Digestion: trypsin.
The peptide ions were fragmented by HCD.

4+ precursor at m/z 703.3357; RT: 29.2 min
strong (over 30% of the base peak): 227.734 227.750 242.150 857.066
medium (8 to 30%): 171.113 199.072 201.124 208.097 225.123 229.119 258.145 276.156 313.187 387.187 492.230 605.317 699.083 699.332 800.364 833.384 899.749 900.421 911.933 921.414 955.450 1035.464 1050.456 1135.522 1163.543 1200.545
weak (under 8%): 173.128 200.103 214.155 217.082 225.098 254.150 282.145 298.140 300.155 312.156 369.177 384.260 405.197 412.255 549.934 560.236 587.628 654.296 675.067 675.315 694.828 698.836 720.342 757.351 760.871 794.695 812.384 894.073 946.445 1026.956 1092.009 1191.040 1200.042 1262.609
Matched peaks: int AV at 171.113, int SL-CO at 173.128, int ES-H2O at 199.072, int QA at 200.103, int SL at 201.124, a2 at 214.155, int ES at 217.082, int HS at 225.098, b2-NH3 at 225.123, int VE at 229.119, b2 at 242.150, y2-H2O at 258.145, y2 at 276.156, int AVE-H2O at 282.145, int AVE at 300.155, b3 at 313.187, a4 at 384.260, y3-H2O at 387.187, y3 at 405.197, b4 at 412.255, y4 at 492.230, b15+++ at 549.934, b16+++ at 587.628, y5 at 605.317, y24++++ at 675.067, y24++++ isotope at 675.315, p-H2O++++ at 698.836, p-NH3++++ at 699.083, p-NH3++++ isotope at 699.332, y6 at 720.342, y20+++ at 757.351, y21+++ at 800.364, y14++ at 812.384, y22+++ at 833.384, y23+++ at 857.066, y24+++ at 899.749, y16++ at 911.933, y8 at 921.414, y17-H2O++ at 946.445, y17++ at 955.450, y18-NH3++ at 1026.956, y18++ at 1035.464, y9 at 1050.456, y19++ at 1092.009, y20++ at 1135.522, y10 at 1163.543, y21-H2O++ at 1191.040, y21++ at 1200.042, y21++ isotope at 1200.545, y11 at 1262.609
ID: LQAVESLC[Carbamidomethyl]SAQHSHVIESNDLSEEK
ID confidence: 0.99
Mods: carbamidomethylation on C8; Matched intensity: 82%; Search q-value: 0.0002; Precursor neutral mass: 2809.314 Da